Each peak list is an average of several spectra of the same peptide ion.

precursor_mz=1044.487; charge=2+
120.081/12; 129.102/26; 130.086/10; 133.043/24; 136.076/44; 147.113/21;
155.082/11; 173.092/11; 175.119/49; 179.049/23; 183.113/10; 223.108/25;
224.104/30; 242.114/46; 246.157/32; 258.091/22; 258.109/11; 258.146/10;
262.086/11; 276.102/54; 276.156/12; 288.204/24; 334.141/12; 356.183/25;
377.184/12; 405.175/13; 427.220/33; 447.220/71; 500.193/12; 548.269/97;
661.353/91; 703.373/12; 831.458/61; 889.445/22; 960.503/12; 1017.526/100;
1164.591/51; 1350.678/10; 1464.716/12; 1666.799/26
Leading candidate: ATSYSGGGGWFGEGILTGNEK (very strong)
Modifications: none | Matched intensity: 62% | Bonds covered: 12 of 20 | Protein: Keratin, type I cuticular Ha5 (KRT35, Q92764) | Location: 78-98 | Residues the ladder does not order: A1-T2, S3-G7, G14-I15, G18-N19
Fragment annotation: 120.081 (imm(F)), 129.102 (y1-18), 130.086 (y1-17), 136.076 (imm(Y)), 147.113 (y1), 155.082 (b2-18), 173.092 (b2), 242.114 (b3-18), 258.146 (y2-18), 276.156 (y2), 334.141 (FGE internal), 405.175 (b4-18), 447.220 (y4), 548.269 (y5), 661.353 (y6), 831.458 (y8), 960.503 (y9), 1017.526 (y10), 1164.591 (y11), 1350.678 (y12), 1464.716 (y14)

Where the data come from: The sample material stems from Homo sapiens. Fragmentation method: HCD.